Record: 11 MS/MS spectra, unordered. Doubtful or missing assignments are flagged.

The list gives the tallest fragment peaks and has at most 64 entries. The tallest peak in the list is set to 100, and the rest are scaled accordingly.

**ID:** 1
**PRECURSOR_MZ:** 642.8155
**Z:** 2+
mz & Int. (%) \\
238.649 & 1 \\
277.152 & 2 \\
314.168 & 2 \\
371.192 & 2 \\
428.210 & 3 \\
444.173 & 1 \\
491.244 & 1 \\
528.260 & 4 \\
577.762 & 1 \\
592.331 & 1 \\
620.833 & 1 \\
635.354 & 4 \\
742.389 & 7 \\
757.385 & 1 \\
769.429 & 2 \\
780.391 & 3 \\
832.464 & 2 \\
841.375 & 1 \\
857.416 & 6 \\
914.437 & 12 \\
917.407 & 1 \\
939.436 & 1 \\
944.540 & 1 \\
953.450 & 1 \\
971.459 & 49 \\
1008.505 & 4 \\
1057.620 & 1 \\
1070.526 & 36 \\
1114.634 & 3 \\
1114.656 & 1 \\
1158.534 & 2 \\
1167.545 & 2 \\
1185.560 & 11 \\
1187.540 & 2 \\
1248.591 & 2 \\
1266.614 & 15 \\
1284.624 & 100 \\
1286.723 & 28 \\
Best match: VDVGGDK[hydroxyisobutyryl]C[Carbamidomethyl]VHL
P(correct): 0.90
Modifications: hydroxyisobutyrylation on K7 and carbamidomethylation on C8 | Share of listed intensity explained: 74% | Measured neutral mass: 1283.616 Da
Assignments:
mz,ion
528.260,y4
742.389,y5
857.416,y6
914.437,y7
971.459,y8
1070.526,y9
1185.560,y10
314.168,b3
371.192,b4
428.210,b5
917.407,b8
953.450,y8-H2O
1167.545,y10-H2O
1284.624,p

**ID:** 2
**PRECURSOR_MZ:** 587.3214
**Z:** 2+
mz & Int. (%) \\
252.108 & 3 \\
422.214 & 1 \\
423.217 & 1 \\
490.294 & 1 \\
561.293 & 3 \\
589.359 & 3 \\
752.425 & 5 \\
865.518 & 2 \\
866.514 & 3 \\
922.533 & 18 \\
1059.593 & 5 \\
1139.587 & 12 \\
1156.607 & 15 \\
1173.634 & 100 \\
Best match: NHGLYVK[hydroxyisobutyryl]TR
P(correct): 0.85
Modifications: hydroxyisobutyrylation on K7 | Share of listed intensity explained: 80% | Measured neutral mass: 1172.628 Da
Assignments:
mz,ion
490.294,y3
589.359,y4
752.425,y5
865.518,y6
922.533,y7
1059.593,y8
252.108,b2
422.214,b4
1173.634,p

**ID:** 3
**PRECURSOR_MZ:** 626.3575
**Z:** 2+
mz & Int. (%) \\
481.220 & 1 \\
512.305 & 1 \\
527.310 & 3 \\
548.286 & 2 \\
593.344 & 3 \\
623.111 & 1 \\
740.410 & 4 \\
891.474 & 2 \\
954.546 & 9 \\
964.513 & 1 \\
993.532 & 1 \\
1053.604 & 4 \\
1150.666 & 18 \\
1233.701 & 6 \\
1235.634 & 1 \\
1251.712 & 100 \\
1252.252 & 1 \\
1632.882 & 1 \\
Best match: TPVK[hydroxyisobutyryl]FWFLK
P(correct): 0.90
Modifications: hydroxyisobutyrylation on K4 | Share of listed intensity explained: 92% | Measured neutral mass: 1250.700 Da
Assignments:
mz,ion
593.344,y4
740.410,y5
954.546,y6
1053.604,y7
527.310,y7++
1150.666,y8
512.305,b4
1251.712,p
481.220,internal FWF
548.286,internal K[hydroxyisobutyryl]FW
891.474,internal PVK[hydroxyisobutyryl]FWF

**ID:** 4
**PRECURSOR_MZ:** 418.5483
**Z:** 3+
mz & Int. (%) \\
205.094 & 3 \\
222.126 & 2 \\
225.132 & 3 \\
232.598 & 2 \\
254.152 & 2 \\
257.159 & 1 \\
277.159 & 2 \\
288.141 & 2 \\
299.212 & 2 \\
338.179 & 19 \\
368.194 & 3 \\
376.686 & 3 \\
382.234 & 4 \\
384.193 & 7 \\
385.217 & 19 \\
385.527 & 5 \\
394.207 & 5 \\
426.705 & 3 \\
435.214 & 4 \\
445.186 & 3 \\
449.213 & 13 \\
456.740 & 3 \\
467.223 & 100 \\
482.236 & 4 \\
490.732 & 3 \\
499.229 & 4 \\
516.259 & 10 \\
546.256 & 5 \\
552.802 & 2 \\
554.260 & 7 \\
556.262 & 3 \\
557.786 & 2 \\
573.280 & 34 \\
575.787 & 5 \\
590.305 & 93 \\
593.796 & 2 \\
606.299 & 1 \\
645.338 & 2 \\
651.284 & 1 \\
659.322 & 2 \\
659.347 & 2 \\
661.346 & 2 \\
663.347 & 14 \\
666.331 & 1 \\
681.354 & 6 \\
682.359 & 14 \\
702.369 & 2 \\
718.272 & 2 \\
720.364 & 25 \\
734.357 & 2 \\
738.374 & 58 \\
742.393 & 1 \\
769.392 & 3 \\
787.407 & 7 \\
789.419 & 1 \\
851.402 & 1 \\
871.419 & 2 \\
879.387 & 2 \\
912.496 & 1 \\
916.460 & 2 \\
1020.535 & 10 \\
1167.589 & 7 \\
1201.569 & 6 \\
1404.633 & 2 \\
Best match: KQQMGK[hydroxyisobutyryl]EYR
P(correct): 0.90
Modifications: hydroxyisobutyrylation on K6 | Share of listed intensity explained: 61% | Measured neutral mass: 1252.623 Da
Assignments:
mz,ion
338.179,y2
467.223,y3
681.354,y4
738.374,y5
435.214,y6++
257.159,b2
385.217,b3
516.259,b4
573.280,b5
787.407,b6
394.207,b6++
916.460,b7
449.213,y3-H2O
663.347,y4-H2O
720.364,y5-H2O
851.402,y6-H2O
490.732,y7-NH3++
554.260,y8-H2O++
368.194,b3-NH3
499.229,b4-NH3
769.392,b6-H2O
445.186,internal QQMG

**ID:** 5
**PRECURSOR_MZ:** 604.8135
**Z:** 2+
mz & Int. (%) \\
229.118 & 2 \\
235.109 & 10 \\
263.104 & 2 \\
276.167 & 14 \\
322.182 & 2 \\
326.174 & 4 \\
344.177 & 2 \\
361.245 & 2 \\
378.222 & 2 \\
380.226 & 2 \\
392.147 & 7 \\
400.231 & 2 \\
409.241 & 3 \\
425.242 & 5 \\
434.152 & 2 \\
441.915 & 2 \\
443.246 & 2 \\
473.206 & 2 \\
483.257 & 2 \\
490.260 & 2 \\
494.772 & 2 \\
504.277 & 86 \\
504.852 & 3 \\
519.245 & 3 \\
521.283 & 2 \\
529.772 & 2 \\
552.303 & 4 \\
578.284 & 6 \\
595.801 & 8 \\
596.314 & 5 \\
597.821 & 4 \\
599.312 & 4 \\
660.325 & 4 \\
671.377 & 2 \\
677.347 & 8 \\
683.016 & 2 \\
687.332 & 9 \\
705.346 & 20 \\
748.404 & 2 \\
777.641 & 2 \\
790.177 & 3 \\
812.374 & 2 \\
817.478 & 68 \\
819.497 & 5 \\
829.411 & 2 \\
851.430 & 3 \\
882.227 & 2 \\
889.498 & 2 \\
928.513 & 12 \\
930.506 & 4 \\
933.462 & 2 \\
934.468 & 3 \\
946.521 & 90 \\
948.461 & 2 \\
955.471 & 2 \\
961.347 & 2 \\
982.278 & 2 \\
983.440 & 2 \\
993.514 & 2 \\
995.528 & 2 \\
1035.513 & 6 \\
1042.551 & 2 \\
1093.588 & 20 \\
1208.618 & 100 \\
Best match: DFEK[hydroxyisobutyryl]VDLTR
P(correct): 0.90
Modifications: hydroxyisobutyrylation on K4 | Share of listed intensity explained: 78% | Measured neutral mass: 1207.612 Da
Assignments:
mz,ion
276.167,y2
504.277,y4
817.478,y6
409.241,y6++
946.521,y7
1093.588,y8
263.104,b2
392.147,b3
705.346,b5
933.462,b7
928.513,y7-H2O
687.332,b5-H2O
235.109,a2
677.347,a5
595.801,p-H2O++
1208.618,p
229.118,internal DL

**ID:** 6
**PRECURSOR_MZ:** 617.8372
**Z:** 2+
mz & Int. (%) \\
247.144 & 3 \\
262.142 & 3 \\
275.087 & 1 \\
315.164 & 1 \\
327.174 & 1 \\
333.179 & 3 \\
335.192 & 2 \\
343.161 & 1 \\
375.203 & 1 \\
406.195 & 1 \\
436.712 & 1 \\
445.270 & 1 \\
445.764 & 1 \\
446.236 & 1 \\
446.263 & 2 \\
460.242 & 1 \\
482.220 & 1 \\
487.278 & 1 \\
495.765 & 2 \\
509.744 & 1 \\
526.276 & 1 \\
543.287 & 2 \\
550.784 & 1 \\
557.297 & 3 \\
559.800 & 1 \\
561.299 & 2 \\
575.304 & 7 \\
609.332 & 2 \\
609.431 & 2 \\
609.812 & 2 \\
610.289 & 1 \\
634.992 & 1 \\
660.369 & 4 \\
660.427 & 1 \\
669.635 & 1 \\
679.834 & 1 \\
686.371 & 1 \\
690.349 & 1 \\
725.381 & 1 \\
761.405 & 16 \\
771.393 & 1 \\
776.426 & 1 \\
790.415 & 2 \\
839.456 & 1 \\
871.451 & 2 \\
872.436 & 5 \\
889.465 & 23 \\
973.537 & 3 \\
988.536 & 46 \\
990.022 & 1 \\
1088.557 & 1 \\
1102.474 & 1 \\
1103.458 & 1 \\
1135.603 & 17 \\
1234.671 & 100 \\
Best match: VFVQK[Carboxymethyl]EIADK
P(correct): 0.75
Measured neutral mass: 1233.660 Da
Assignments:
mz,ion
262.142,y2
333.179,y3
446.263,y4
575.304,y5
761.405,y6
889.465,y7
988.536,y8
1135.603,y9
247.144,b2
660.369,b5
973.537,b8
487.278,b8++
1088.557,b9
315.164,y3-H2O
557.297,y5-H2O
871.451,y7-H2O
872.436,y7-NH3
559.800,y9-NH3++
609.332,p-NH3++
1234.671,p
375.203,internal FVQ

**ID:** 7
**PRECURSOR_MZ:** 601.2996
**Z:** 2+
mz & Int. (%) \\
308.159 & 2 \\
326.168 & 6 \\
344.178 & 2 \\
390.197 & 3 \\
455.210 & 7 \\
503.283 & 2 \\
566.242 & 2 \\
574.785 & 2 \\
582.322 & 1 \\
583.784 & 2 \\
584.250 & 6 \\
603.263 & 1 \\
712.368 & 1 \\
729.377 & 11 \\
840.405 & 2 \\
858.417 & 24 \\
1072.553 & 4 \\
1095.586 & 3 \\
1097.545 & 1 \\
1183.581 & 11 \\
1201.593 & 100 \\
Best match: EK[hydroxyisobutyryl]EEPLNEK
P(correct): 0.90
Modifications: hydroxyisobutyrylation on K2 | Share of listed intensity explained: 86% | Measured neutral mass: 1200.585 Da
Assignments:
mz,ion
390.197,y3
503.283,y4
729.377,y6
858.417,y7
1072.553,y8
344.178,b2
582.322,y5-H2O
840.405,y7-H2O
326.168,b2-H2O
455.210,b3-H2O
584.250,b4-H2O
1201.593,p

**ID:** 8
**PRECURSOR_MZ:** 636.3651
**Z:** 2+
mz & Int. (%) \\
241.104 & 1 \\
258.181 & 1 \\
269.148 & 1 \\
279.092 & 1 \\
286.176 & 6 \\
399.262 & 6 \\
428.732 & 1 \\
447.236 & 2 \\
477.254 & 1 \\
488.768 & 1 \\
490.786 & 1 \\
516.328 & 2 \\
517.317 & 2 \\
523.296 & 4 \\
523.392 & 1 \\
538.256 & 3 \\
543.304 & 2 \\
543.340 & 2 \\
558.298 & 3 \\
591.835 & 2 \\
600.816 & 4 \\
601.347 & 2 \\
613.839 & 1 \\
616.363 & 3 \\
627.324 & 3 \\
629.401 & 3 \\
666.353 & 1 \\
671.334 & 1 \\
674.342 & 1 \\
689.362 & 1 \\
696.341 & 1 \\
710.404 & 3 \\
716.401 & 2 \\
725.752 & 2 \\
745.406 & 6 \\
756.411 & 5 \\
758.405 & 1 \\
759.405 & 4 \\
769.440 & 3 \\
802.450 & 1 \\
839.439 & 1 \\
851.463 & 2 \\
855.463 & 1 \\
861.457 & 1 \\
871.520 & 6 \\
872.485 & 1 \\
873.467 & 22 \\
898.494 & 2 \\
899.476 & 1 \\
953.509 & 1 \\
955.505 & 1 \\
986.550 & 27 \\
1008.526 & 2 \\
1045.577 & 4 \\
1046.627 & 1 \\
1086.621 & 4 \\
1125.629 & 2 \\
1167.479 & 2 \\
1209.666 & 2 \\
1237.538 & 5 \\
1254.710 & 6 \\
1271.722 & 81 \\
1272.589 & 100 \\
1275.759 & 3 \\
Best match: AK[hydroxyisobutyryl]LQELEGAVK
P(correct): 0.80
Measured neutral mass: 1270.716 Da
Assignments:
mz,ion
616.363,y6
745.406,y7
873.467,y8
986.550,y9
286.176,b2
399.262,b3
769.440,b6
898.494,b7
955.505,b8
1125.629,b10
855.463,y8-H2O
428.732,y8-NH3++
591.835,y10-H2O++
269.148,b2-NH3
1008.526,b9-H2O
258.181,a2
1271.722,p

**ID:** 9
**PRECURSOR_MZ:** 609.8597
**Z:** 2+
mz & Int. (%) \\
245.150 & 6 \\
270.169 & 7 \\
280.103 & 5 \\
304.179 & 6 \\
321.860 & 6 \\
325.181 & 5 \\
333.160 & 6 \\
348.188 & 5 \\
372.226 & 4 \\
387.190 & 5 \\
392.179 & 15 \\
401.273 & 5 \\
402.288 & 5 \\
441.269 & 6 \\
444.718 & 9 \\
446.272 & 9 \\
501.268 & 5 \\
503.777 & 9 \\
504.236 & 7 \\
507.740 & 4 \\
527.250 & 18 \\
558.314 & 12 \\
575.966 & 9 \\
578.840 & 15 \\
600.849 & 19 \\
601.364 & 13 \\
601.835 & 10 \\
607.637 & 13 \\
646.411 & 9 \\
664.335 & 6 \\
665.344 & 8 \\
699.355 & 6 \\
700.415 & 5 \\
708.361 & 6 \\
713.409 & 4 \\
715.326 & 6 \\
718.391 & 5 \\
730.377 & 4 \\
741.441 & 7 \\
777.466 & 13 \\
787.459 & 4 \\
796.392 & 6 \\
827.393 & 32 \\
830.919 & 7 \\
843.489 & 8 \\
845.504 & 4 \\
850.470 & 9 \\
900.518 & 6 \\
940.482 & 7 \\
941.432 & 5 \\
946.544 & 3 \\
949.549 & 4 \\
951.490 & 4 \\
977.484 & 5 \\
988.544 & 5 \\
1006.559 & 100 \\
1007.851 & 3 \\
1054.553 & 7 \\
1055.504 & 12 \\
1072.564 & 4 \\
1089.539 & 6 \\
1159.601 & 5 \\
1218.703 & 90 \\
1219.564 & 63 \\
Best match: VIGTAMIK[hydroxyisobutyryl]TAK
P(correct): 0.75
Alternative assignments: VIGTAMIKTAK[hydroxyisobutyryl] (0.10)
Measured neutral mass: 1217.705 Da
Assignments, assuming the first:
mz,ion
646.411,y5
777.466,y6
949.549,y8
1006.559,y9
503.777,y9++
900.518,b8
988.544,y9-H2O
600.849,p-H2O++
1218.703,p

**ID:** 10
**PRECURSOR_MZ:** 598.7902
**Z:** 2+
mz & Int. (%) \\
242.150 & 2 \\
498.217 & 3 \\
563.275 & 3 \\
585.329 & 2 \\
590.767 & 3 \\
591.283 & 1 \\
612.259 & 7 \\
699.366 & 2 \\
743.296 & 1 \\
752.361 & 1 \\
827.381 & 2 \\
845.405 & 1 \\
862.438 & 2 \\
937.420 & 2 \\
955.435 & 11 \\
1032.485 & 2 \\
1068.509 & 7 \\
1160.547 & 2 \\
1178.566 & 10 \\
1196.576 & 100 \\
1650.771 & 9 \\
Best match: AGLEK[hydroxyisobutyryl]NYC[Carbamidomethyl]R
P(correct): 0.80
Measured neutral mass: 1195.566 Da
Assignments:
mz,ion
498.217,y3
612.259,y4
955.435,y6
1068.509,y7
563.275,y8++
242.150,b3
585.329,b5
699.366,b6
862.438,b7
937.420,y6-H2O
845.405,b7-NH3
1196.576,p

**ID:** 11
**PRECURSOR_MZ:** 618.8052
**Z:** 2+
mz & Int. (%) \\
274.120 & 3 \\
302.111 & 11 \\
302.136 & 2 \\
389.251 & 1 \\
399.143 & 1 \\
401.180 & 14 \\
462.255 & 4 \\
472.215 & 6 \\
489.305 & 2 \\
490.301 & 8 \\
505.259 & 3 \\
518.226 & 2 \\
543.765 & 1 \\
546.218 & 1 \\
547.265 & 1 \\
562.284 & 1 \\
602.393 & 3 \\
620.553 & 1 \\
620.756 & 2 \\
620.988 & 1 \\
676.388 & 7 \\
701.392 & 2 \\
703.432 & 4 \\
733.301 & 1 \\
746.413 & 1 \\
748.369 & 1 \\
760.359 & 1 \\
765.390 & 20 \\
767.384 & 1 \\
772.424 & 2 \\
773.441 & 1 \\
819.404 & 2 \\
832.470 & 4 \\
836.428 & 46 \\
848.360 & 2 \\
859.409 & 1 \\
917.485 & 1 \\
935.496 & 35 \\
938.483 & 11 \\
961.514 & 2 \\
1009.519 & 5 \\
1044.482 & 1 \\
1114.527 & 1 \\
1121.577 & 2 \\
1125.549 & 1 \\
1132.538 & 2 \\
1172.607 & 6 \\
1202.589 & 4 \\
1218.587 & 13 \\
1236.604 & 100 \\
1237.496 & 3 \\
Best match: DWVAM[Oxidation]QTK[hydroxyisobutyryl]R
P(correct): 0.90
Modifications: oxidation on M5 and hydroxyisobutyrylation on K8 | Share of listed intensity explained: 72% | Measured neutral mass: 1235.596 Da
Assignments:
mz,ion
389.251,y2
490.301,y3
765.390,y5
836.428,y6
935.496,y7
1121.577,y8
302.111,b2
401.180,b3
472.215,b4
848.360,b7
701.392,y5-CH4SO
748.369,y5-NH3
819.404,y6-NH3
917.485,y7-H2O
1044.482,b8-H2O
274.120,a2
1236.604,p

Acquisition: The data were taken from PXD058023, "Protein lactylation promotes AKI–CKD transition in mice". Sample source (organism): Mus musculus. Digestion was done with trypsin. The instrument in this experiment was timsTOF Pro. Fragments with a clear isotope pattern were recalculated as singly charged ions.